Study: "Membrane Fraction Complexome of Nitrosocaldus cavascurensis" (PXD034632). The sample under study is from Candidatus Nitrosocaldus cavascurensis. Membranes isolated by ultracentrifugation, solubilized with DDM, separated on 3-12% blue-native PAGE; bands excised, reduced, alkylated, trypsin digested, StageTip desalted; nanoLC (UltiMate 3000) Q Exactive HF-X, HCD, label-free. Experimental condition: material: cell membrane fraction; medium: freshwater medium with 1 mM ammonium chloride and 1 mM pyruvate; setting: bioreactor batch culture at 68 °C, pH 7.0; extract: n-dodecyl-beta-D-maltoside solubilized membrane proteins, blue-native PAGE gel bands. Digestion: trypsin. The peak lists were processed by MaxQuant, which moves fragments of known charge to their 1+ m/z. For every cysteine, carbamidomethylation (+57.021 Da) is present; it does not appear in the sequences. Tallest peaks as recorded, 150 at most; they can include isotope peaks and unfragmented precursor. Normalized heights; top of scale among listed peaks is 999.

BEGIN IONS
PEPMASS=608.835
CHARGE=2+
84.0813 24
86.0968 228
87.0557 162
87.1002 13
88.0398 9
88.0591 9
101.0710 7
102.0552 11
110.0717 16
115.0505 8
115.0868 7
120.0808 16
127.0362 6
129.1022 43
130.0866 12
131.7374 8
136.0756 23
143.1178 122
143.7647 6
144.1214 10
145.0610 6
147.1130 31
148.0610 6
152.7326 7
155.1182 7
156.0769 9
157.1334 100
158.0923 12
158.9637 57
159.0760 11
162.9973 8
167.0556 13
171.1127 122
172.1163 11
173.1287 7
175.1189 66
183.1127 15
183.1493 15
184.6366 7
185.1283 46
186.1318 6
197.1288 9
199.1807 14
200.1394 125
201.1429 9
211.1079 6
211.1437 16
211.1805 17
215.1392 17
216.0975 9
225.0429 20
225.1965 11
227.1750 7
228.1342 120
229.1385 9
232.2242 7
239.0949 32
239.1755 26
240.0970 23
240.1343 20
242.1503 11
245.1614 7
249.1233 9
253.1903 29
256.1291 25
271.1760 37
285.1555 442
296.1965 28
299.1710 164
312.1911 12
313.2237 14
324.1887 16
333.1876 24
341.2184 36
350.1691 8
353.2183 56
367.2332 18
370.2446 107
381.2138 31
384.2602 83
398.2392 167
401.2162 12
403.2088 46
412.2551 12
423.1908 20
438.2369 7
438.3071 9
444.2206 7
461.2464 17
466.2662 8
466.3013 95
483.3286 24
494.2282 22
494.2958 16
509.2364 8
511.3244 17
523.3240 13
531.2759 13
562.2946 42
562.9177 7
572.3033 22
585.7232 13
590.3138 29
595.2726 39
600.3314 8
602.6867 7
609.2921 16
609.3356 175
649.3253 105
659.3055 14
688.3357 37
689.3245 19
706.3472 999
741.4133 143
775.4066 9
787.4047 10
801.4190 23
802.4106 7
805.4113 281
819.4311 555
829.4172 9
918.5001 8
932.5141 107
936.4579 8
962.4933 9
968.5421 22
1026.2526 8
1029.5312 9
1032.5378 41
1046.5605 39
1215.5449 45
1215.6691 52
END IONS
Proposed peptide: GLNLLGSTQGTR
How sure: near certain, 99%
Theoretical neutral mass: 1215.6571 Da
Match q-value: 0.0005
Source protein: Putative NAD-dependent alcohol dehydrogenase (adh, A0A2K5ANP1)
Location: 287-298
Species: Candidatus Nitrosocaldus
Neutral mass: 1215.655 Da
Residues whose order the peaks leave open: G1-L2, G10-T11
Peak labels: 706.3472: y7 | 819.4311: y8 | 285.1555: b3 | 86.0968: imm. L/I | 398.2392: b4 | 87.0557: imm. N | 200.1394: internal LN-CO | 171.1127: b2 | 143.1178: a2 | 228.1342: internal LN | 932.5141: y9 | 370.2446: a4 | 649.3253: y6 | 175.1189: y1 | 562.2946: y5 | 1046.5605: y10 | 688.3357: y7-H2O | 341.2184: internal LNL | 381.2138: b4-NH3 | 483.3286: a5 | 333.1876: y3 | 801.4190: y8-H2O | 689.3245: y7-NH3 | 511.3244: b5 | 461.2464: y4 | 494.2958: b5-NH3 | 199.1807: internal LL-CO | 87.1002: imm. L/I+i | 401.2162: y8-H2O(2+) | 158.0923: y1-NH3 | 172.1163: b2+i | 159.0760: internal GT | 144.1214: a2+i | 1029.5312: y10-NH3 | 88.0591: imm. N+i | 229.1385: internal LN+i | 201.1429: internal LN-CO+i | 444.2206: y4-NH3 | 227.1750: internal LL | 802.4106: y8-NH3 | 101.0710: imm. Q | 145.0610: internal GS